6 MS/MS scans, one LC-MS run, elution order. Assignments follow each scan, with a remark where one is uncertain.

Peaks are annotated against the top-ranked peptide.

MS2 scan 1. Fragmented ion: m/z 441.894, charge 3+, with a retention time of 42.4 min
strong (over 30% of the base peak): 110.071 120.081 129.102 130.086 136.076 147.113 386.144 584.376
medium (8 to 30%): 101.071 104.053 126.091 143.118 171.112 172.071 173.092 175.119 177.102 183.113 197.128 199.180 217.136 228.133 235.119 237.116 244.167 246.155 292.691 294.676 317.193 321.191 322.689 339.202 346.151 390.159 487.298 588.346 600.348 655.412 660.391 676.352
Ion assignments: 110.071 = imm. H; 129.102 = y1-H2O+; 130.086 = y1-NH3+; 136.076 = imm. Y; 147.113 = y1+; 235.119 = b2+; 346.151 = b3-H2O+; 390.159 = b6++; 660.391 = y6+
Top hit: HPEHYDLATLK (90%)
Chemical formula: C60H90N16O18
Taxon: Mus musculus
Precursor neutral mass: 1322.660 Da

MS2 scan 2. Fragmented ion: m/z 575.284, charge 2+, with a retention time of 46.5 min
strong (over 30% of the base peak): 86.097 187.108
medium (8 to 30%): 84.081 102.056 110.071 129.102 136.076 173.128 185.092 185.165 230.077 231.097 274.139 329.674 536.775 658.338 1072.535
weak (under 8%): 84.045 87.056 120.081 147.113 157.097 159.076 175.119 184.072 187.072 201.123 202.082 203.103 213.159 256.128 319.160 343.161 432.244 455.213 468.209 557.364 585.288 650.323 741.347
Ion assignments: 84.045 = imm. E-H2O; 102.056 = imm. E; 187.108 = y2+; 203.103 = a2+; 231.097 = b2+; 256.128 = y3-H2O+; 274.139 = y3+; 585.288 = b6-H2O+
Top hit: TEVSSVSSVSPA (90%)
Chemical formula: C47H80N12O21
Taxon: Mus musculus
Precursor neutral mass: 1148.553 Da

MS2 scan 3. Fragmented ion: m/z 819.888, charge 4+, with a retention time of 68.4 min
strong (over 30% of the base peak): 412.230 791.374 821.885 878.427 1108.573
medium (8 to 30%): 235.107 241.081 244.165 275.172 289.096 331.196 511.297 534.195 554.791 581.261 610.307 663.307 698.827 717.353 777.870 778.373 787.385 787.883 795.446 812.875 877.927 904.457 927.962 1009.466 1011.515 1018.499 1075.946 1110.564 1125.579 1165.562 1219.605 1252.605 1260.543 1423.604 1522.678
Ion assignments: 235.107 = b2+; 275.172 = y2+; 289.096 = internal C[+57.0215]Q; 412.230 = y3+; 511.297 = y4+; 554.791 = y10++; 610.307 = y11-NH3++; 777.870 = y14++; 778.373 = y14++ 13C; 795.446 = y7+; 812.875 = y15-NH3++; 877.927 = y16++; 878.427 = y16++ 13C; 1011.515 = y9+; 1108.573 = y10+; 1219.605 = y11-NH3+; 1260.543 = b12+; 1423.604 = b13+; 1522.678 = b14+
Top hit: AYQETSGHLESGYVISGTC[+57.0215]QPSEGNLVHQK (90%)
Chemical formula: C139H214N40O50S
Precursor neutral mass: 3275.523 Da
Looks chimeric with: EEESFNIQNSMSPK (2+, m/z 820.37): 244.165 = y2+; 331.196 = y3+; 791.374 = y7+; 904.457 = y8+; 1018.499 = y9+; 1165.562 = y10+; 1252.605 = y11+

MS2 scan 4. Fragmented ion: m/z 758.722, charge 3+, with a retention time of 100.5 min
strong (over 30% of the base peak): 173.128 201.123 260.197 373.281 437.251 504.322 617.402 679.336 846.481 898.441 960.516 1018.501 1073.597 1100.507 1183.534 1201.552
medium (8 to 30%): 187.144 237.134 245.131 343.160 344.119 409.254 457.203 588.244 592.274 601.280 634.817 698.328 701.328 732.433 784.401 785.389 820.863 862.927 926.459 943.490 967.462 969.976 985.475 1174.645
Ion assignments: 592.274 = b10-H2O++; 601.280 = b10++; 943.490 = y7-NH3+; 960.516 = y7+; 1073.597 = y8+; 1100.507 = b9+; 1174.645 = y9+; 1201.552 = b10+
Top hit: LLDPDRMMQTILHFPQYR (40%); or something else (60%)
Precursor neutral mass: 2273.144 Da

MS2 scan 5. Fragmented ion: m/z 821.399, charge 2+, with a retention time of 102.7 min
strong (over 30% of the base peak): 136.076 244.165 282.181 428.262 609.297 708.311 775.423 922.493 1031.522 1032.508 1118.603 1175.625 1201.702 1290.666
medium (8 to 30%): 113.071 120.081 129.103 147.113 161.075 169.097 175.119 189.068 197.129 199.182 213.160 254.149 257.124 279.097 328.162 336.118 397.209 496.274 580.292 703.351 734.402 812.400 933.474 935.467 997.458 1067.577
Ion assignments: 120.081 = imm. F; 129.103 = y1-H2O+; 136.076 = imm. Y; 147.113 = y1+; 161.075 = a2+; 189.068 = b2+; 244.165 = y2+; 254.149 = internal GPV; 336.118 = internal YDG; 775.423 = y7+; 812.400 = parent-H2O++; 922.493 = y8+; 1118.603 = y10+; 1175.625 = y11+; 1290.666 = y12+
Top hit: GMYDGPVFDLTTTPK (99%)
Chemical formula: C74H112N16O24S
Taxon: Mus musculus
Precursor neutral mass: 1640.783 Da

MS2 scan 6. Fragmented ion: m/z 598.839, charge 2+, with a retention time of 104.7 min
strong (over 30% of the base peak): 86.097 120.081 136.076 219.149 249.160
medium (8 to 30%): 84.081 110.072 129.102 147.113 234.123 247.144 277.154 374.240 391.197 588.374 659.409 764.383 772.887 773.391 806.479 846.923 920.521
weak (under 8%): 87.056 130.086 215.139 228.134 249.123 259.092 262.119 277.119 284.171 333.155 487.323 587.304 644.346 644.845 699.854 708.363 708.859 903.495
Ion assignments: 84.081 = imm. K-NH3; 86.097 = imm. L/I; 87.056 = imm. N; 120.081 = imm. F; 129.102 = y1-H2O+; 130.086 = y1-NH3+; 136.076 = imm. Y; 147.113 = y1+; 215.139 = internal TL; 228.134 = internal LN; 234.123 = internal NF-CO; 249.160 = a2+; 262.119 = internal NF; 277.154 = b2+; 333.155 = internal NFA; 374.240 = y3+; 391.197 = b3+; 487.323 = y4+; 588.374 = y5+; 659.409 = y6+; 806.479 = y7+; 903.495 = y8-NH3+; 920.521 = y8+
Top hit: YLNFATLNLK (99%)
Chemical formula: C57H89N13O15
Taxon: Mus musculus
Precursor neutral mass: 1195.663 Da

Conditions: The sample was obtained from Mus musculus. Retinal proteomes of inherited retinal degeneration mouse models were compared with age- and sex-matched wild-type mice to find shared disease pathways and possible drug targets in retinitis pigmentosa. This set holds the rd10 cohort reared in darkness to postnatal day 28, then moved to cyclic light and sampled at postnatal day 38, with 6 rd10 and 6 wild-type retinas analysed by data-dependent acquisition. Frozen retinas ground in liquid nitrogen, lysed in SDC buffer, reduced with TCEP, alkylated with chloroacetamide, digested with Lys-C and trypsin, desalted on C18; label-free DDA LC-MS/MS on Q Exactive, MaxQuant/MaxLFQ quantification. Sample details: material: retina; genotype: wild type; health: healthy; time: postnatal day 38; setting: dark rearing to postnatal day 28, then cyclic light rearing for 9 days; sex: female. Proteins were proteolysed with trypsin. Spectra from Q Exactive, fragmentation method HCD.